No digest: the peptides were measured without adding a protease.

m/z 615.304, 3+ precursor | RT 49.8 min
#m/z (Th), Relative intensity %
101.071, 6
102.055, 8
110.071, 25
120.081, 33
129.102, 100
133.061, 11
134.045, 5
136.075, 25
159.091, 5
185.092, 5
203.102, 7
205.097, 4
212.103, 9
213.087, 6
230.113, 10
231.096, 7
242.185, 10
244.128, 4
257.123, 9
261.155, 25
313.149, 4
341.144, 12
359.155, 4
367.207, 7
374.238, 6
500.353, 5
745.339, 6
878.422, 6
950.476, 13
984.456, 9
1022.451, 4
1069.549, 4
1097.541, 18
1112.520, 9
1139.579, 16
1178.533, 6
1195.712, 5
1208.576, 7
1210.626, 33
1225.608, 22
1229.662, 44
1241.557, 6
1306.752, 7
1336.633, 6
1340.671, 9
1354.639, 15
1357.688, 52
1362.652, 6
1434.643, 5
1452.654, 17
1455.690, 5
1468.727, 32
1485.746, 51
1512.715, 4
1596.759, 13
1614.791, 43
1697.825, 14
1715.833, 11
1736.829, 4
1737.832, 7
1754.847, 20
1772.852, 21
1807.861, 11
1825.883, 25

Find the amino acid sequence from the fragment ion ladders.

The neutral mass calculated from the precursor m/z 615.304 and charge 3+ is 1842.890 Da.

y ladder as read from the C-terminus, with water plus a proton (19.018) as the base:
y1 133.061: +114.043 = N
y2 261.155: +128.094 = K
y3 374.238: +113.083 = L/I
y 1139.579: +765.341 = a gap, left open
y 1210.626: +71.047 = A
y 1357.688: +147.062 = F
y 1485.746: +128.058 = Q
y 1614.791: +129.045 = E
y 1715.833: +101.042 = T
y 1772.852: +57.019 = G
From the final y ion to the whole peptide (MH+): 71.05 = A

Starting from a proton (1.007), the b series reads from the N-terminus:
b 230.113: +229.106 = a gap that may be Q + T (this step gives no order)
b 359.155: +129.042 = E

From these steps alone: AGTEQFA(765.341 Da)LKN. L stands for leucine or isoleucine, which have the same mass.

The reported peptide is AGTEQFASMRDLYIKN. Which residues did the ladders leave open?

- SMRDLY: calculated 765.348, observed 765.341
Its calculated mass is 1842.893 Da, and the precursor gives 1842.890.

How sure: 0.99
Interpreted peaks:
- 133.061: y1+ +N
- 261.155: y2+ +K
- 374.238: y3+ +I
- 1139.579: y9+
- 1210.626: y10+ +A
- 1357.688: y11+ +F
- 1485.746: y12+ +Q
- 1614.791: y13+ +E
- 1715.833: y14+ +T
- 1772.852: y15+ +G
- 230.113: b3+ +AGT
- 359.155: b4+ +E
- 244.128: y2-NH3+
- 1340.671: y11-NH3+
- 1468.727: y12-NH3+
- 1697.825: y14-H2O+
- 1754.847: y15-H2O+
- 878.422: y15-NH3++
- 212.103: b3-H2O+
- 341.144: b4-H2O+
- 1452.654: b13-H2O+
- 101.071: a2+
- 203.102: int. TE-CO
- 213.087: int. TE-H2O
- 231.096: int. TE
- 242.185: int. IK
- 102.055: immonium E
- 120.081: immonium F
- 136.075: immonium Y